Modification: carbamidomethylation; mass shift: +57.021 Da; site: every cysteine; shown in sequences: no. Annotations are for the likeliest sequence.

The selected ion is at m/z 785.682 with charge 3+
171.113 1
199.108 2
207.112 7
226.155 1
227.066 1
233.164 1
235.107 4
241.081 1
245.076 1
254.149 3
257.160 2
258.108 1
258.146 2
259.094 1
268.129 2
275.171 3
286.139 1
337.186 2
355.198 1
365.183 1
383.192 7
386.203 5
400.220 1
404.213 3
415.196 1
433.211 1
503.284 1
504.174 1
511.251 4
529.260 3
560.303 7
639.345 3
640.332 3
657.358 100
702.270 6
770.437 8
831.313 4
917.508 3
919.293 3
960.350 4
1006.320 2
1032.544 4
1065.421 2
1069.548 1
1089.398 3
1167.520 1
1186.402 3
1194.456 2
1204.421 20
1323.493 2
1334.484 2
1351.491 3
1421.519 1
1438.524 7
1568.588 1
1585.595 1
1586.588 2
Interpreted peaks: 171.113 -> internal PT-CO, 199.108 -> internal PT, 207.112 -> a2, 227.066 -> internal DE-H2O, 235.107 -> b2, 241.081 -> internal EE-H2O, 245.076 -> internal DE, 254.149 -> internal PGV, 257.160 -> y2-H2O, 258.108 -> internal EQ, 258.146 -> y2-NH3, 259.094 -> internal EE, 268.129 -> internal PTS-H2O, 275.171 -> y2, 286.139 -> internal PTS, 383.192 -> internal PGVE, 386.203 -> y3-H2O, 404.213 -> y3, 415.196 -> b4-H2O, 433.211 -> b4, 503.284 -> y4, 511.251 -> internal PGVEQ, 560.303 -> y5, 639.345 -> y6-H2O, 640.332 -> y6-NH3, 657.358 -> y6, 770.437 -> y7, 917.508 -> y8, 1032.544 -> y9, 1065.421 -> b10, 1194.456 -> b11, 1323.493 -> b12, 1438.524 -> b13, 1585.595 -> b14, 1586.588 -> b14 isotope
Proposed peptide: AYPTSFN[-17.0265]GDEEEDFIPGVEQK
How sure: medium, 65%
Alternatives: -

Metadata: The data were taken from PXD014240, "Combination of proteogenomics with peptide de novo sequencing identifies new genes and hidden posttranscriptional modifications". The sample derives from Sordaria macrospora. Recorded for this sample: strain: R19027 (wild type); genotype: wild type; genome: PRJNA391581; material: mycelium; time: 7 days; medium: BMM liquid medium; method: trypsin digestion, pH 8. Digested with trypsin.